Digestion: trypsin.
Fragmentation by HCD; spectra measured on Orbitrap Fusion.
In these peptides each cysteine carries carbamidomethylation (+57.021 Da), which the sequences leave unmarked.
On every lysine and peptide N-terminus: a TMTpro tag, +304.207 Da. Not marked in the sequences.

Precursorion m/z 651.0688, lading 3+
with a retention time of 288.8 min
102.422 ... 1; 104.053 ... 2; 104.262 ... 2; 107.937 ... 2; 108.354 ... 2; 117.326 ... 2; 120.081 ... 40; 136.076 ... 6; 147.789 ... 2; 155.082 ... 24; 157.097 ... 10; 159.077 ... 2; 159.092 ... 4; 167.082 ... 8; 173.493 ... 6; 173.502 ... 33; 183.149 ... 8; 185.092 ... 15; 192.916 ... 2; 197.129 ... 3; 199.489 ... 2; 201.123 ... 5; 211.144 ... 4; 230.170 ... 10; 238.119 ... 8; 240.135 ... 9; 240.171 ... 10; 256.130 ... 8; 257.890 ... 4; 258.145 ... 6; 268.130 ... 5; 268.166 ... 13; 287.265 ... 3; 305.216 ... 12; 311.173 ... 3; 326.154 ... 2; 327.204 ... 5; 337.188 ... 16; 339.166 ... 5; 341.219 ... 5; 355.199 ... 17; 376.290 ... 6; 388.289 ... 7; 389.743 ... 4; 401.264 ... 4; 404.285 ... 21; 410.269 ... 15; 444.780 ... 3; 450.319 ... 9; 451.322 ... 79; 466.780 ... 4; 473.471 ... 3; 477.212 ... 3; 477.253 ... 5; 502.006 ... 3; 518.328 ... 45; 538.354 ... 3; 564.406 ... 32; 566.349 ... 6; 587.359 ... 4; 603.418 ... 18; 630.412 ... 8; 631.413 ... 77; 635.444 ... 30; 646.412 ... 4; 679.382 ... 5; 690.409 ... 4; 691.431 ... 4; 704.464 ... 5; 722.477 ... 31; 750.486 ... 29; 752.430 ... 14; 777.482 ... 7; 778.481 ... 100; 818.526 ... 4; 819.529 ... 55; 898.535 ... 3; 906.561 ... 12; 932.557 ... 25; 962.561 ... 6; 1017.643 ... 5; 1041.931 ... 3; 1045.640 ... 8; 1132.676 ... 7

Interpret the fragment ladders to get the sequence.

In neutral form, the 3+ precursor at m/z 651.0688 has a mass of 1950.185 Da.

Stepping through the y ions from the C-terminus, beginning from water plus a proton (19.018):
y1 451.322: +432.304 = K(+304.21)
y2 564.406: +113.084 = L/I
y3 635.444: +71.038 = A
y4 722.477: +87.033 = S
y5 819.529: +97.052 = P
y6 906.561: +87.032 = S
Final y -> MH+: 1044.63 = an open gap

b ladder from the N-terminus, baseline proton = 1.007:
b1 404.285: +403.278 = V with the terminal +304.21
b2 518.328: +114.043 = N
b3 631.413: +113.085 = L/I
b4 778.481: +147.068 = F
b6 932.557: +154.076 = a gap (could be G + P, in either order)
b7 1045.640: +113.083 = L/I
b8 1132.676: +87.036 = S

Putting the steps together: VNLF{154.076}LSPSALK. This is not a full sequence. I and L are not distinguished.

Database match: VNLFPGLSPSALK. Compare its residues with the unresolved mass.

PG weighs 154.074, for the gap of 154.076.
Whole peptide: calculated 1950.180 Da, measured 1950.185.

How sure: confident, 99%
Labelled peaks: 451.322 [y1], 564.406 [y2], 635.444 [y3], 722.477 [y4], 819.529 [y5], 410.269 [y5^2], 906.561 [y6], 587.359 [y9^2], 404.285 [b1], 518.328 [b2], 631.413 [b3], 778.481 [b4], 932.557 [b6], 1045.640 [b7], 1132.676 [b8], 704.464 [y4-H2O], 401.264 [y5-H2O^2], 444.780 [y6-H2O^2], 376.290 [a1], 603.418 [a3], 750.486 [a4], 1017.643 [a7], 155.082 [int(PG)], 157.097 [int(SP-CO)], 159.077 [int(SA)], 167.082 [int(SP-H2O)], 185.092 [int(SP)], 201.123 [int(LS)], 238.119 [int(PSA-H2O)], 240.135 [int(GLS-H2O)], 256.130 [int(PSA)], 258.145 [int(GLS)], 268.166 [int(PGL)], 355.199 [int(PGLS)], 120.081 [imm F], 305.216 [tag ion]